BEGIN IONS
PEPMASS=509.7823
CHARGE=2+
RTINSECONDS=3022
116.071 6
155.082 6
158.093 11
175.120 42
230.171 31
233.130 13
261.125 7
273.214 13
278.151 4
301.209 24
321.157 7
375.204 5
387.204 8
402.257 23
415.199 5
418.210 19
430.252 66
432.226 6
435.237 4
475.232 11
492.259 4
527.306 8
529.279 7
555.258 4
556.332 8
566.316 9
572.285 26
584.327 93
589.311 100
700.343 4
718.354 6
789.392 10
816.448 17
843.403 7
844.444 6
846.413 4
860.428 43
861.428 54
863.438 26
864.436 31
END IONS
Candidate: [TMT6plex]-AEPGPYR (near certain)
Modifications: a TMT 6/10/11-plex tag on the N-terminus | Calculated monoisotopic mass: 1017.5446 Da | Precursor mass error: +5.3 ppm | Matched intensity: 72% | Bond coverage: 5 of 6 | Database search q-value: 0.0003 | Taxon: Desulfitobacterium hafniense | Order not shown by the fragments: P5-Y6
Interpreted peaks: y1 +R = 175.120, y3 +PY = 435.237, y4 +G = 492.259, y5 +P = 589.311, y6 +E = 718.354, b1 +[TMT6plex]-A = 301.209, b2 +E = 430.252, b3 +P = 527.306, b4 +G = 584.327, b6 +PY = 844.444, y1-NH3 = 158.093, y2-NH3 = 321.157, y3-NH3 = 418.210, y4-NH3 = 475.232, y5-NH3 = 572.285, y6-H2O = 700.343, b4-H2O = 566.316, a1 = 273.214, a2 = 402.257, a4 = 556.332, a6 = 816.448, PG internal = 155.082, PY-CO internal = 233.130, PY internal = 261.125, PGPY internal = 415.199, whole tag = 230.171

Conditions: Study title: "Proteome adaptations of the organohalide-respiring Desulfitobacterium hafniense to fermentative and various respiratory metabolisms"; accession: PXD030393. The analysed material came from Desulfitobacterium hafniense DCB-2. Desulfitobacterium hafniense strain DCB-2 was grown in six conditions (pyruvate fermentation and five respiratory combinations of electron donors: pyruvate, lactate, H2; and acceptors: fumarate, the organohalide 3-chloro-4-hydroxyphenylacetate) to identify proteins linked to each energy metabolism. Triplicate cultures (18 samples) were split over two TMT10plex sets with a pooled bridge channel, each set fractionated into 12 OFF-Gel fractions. Recorded for this sample: strain: DCB-2; material: cells; extract: OFF-Gel peptide fraction; fraction: 05. Digest: trypsin. Note that the data were acquired on Orbitrap Fusion Lumos with HCD fragmentation.